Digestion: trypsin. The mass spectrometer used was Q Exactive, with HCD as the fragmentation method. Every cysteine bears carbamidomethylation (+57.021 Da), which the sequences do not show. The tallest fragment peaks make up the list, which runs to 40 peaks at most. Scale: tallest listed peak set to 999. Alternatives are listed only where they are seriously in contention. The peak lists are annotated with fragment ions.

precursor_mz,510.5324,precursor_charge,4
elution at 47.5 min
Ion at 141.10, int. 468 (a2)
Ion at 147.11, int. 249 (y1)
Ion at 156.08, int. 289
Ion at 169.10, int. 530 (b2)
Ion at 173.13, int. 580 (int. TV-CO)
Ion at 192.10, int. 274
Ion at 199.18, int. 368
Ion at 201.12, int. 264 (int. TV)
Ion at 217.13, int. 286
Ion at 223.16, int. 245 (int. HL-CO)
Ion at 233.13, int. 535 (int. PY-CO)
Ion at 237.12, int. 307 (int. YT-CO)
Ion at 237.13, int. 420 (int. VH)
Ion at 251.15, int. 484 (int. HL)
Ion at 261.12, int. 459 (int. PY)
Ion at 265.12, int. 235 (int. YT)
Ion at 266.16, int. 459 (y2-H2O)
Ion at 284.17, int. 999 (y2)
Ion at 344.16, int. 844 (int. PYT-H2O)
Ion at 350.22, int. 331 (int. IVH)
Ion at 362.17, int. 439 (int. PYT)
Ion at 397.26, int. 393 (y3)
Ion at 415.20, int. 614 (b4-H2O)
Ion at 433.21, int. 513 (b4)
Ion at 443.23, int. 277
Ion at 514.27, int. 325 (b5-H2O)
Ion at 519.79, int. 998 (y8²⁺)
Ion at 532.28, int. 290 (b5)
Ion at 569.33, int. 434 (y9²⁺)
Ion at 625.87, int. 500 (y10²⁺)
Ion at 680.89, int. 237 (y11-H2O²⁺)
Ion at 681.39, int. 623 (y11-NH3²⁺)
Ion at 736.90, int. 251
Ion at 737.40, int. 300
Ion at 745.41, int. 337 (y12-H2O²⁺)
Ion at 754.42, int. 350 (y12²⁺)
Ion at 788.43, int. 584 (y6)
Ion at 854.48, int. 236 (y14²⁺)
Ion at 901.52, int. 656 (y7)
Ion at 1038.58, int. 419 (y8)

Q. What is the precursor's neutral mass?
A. It comes to 2038.100 Da, via (m/z − 1.00728) × 4.

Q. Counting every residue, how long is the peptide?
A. 17 amino acid residues.

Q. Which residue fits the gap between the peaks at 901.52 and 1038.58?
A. The distance between the peaks is 137.06, which fits the residue mass of histidine (H), 137.06.

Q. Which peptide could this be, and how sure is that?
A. APYTVEQIVHLYDLLHK
Match probability: 0.99

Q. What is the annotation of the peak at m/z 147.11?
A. For m/z 147.11, the assignment is y1: the last residue (K), charge 1+.

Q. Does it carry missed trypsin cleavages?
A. It has none.

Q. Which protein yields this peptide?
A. Pyruvate carboxyltransferase (Cthe_3157, A3DK73, Acetivibrio thermocellus), residues 71 to 87.

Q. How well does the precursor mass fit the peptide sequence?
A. The expected m/z is 510.5295, making the error +5.7 ppm.